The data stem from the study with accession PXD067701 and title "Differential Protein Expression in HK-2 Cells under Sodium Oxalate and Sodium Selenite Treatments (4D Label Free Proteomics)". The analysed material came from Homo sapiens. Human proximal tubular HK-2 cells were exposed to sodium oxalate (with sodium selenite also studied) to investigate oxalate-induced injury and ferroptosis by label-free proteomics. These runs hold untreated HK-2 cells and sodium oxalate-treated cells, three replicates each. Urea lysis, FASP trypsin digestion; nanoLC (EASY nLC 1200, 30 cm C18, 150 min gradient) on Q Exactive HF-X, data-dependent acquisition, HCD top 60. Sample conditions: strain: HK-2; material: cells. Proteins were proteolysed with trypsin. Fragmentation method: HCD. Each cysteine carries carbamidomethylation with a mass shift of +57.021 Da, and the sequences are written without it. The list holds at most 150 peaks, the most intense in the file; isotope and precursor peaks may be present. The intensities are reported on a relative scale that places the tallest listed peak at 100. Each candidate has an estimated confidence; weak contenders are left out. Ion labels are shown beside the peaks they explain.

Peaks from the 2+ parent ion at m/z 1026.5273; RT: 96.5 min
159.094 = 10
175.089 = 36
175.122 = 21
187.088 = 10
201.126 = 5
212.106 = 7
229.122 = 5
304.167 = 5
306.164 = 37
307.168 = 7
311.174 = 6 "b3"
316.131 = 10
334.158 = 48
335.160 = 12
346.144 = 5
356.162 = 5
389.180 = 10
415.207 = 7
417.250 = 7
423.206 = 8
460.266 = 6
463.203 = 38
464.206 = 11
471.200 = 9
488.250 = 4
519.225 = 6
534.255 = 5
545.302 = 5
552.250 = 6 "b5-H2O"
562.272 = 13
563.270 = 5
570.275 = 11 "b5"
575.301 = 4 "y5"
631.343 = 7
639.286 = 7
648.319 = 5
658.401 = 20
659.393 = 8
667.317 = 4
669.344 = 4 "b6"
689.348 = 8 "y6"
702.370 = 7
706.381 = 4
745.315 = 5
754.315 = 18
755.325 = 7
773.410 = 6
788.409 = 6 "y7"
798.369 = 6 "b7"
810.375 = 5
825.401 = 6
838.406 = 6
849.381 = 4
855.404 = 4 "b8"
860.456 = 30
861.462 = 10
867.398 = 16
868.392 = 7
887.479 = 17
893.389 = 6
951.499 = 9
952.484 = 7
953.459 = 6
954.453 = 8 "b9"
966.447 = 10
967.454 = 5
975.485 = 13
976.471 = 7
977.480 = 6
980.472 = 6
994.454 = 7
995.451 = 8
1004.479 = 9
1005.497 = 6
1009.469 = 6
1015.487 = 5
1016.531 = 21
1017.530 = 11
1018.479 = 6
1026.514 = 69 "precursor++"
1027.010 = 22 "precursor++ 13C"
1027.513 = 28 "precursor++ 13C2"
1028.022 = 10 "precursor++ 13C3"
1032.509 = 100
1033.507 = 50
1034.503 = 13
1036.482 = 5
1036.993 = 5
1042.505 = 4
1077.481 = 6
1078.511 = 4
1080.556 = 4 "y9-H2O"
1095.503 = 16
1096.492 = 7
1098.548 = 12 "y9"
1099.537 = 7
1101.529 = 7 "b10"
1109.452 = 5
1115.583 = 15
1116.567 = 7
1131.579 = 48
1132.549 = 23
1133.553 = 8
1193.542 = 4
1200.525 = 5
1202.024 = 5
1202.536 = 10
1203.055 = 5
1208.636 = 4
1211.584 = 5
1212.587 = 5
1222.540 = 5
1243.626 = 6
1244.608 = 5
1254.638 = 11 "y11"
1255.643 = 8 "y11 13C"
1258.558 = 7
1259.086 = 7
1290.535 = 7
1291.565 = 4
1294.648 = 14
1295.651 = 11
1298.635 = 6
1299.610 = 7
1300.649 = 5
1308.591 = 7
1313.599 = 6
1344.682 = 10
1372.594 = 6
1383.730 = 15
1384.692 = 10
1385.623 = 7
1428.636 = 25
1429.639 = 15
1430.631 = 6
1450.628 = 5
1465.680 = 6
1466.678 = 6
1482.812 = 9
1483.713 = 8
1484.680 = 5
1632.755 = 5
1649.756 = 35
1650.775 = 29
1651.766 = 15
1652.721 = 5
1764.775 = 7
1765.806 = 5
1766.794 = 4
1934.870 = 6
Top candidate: VPNMQVEGVFYVNDALEK, 0.30 or something unlisted, 0.70
Observed mass: 2051.040 Da